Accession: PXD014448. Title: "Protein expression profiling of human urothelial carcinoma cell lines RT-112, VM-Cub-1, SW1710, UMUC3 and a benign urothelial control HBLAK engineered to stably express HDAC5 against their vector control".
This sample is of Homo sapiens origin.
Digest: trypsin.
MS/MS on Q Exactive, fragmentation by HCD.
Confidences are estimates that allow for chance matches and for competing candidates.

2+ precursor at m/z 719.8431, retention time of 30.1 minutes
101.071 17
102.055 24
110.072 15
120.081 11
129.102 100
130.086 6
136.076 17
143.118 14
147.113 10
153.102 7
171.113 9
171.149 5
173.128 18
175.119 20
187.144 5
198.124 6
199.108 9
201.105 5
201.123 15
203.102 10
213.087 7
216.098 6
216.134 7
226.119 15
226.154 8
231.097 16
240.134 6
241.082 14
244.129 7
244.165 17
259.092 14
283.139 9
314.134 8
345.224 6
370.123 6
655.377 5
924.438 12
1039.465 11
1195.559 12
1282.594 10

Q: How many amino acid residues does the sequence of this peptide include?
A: Residues: 13.

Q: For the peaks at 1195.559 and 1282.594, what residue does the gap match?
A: Observed 87.035, residue mass 87.032, matched to serine (S).

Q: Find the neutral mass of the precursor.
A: A neutral mass of 1437.672 Da follows from (m/z − 1.00728) × 2.

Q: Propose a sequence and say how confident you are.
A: (cam)-VSGVDGYETEGIR
Confidence: good
Other candidates: n/a

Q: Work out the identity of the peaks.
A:
175.119 y1
345.224 y3
924.438 y8
1039.465 y9
1195.559 y11
1282.594 y12
244.129 b2
226.119 b2-H2O
283.139 b3-H2O
129.102 a1
216.134 a2
143.118 internal GI-CO
171.113 internal GI
203.102 internal ET-CO
213.087 internal ET-H2O
231.097 internal ET
102.055 immonium E
136.076 immonium Y

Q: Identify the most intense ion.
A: The peak at m/z 129.102 belongs to a1, i.e. the first residue (V), charge 1+, minus CO.

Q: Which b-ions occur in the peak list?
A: b2.

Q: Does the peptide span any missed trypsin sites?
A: None were missed.